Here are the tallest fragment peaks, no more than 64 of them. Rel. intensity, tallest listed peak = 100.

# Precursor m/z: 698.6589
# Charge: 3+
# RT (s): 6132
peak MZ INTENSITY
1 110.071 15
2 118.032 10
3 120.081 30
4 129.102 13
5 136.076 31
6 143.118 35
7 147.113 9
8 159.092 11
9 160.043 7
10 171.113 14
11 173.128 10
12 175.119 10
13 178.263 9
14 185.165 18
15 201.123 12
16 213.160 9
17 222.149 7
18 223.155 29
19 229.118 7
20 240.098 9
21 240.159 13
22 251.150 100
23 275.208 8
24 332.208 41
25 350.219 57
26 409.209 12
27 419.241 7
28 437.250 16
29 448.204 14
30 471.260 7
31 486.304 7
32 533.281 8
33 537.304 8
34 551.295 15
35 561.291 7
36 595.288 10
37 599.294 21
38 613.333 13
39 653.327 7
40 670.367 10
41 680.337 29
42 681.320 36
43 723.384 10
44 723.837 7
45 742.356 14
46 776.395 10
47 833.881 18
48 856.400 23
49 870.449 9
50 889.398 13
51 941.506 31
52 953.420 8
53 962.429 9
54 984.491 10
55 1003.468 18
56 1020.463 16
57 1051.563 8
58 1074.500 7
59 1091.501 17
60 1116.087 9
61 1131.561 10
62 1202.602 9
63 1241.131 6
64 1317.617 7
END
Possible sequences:
1) KAVEQGYEDAFNFWFDK (0.99)
Modified residues: none
Elemental formula: C99H132N22O29
Precursor error: +0.9 ppm
Bonds covered: 9 of 16
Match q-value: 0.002
Organism: Saccharomyces cerevisiae
Neutral mass: 2092.955 Da
Peptide ends: one end was not made by the enzyme
Stretches of unproven order: K1-G6, E8-D9, F15-D16
Fragment matches:
120.081 Imm-F
129.102 y1-H2O
136.076 Imm-Y
147.113 y1
159.092 Imm-W
409.209 y3
595.288 y4
613.333 b6
742.356 y5
776.395 b7
856.400 y6
1003.468 y7
1020.463 b9
1074.500 y8
1091.501 b10

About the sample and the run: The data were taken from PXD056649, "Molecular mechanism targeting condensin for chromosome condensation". The sample derives from Saccharomyces cerevisiae. Proteolysis: trypsin. Instrument used: Orbitrap Fusion Lumos.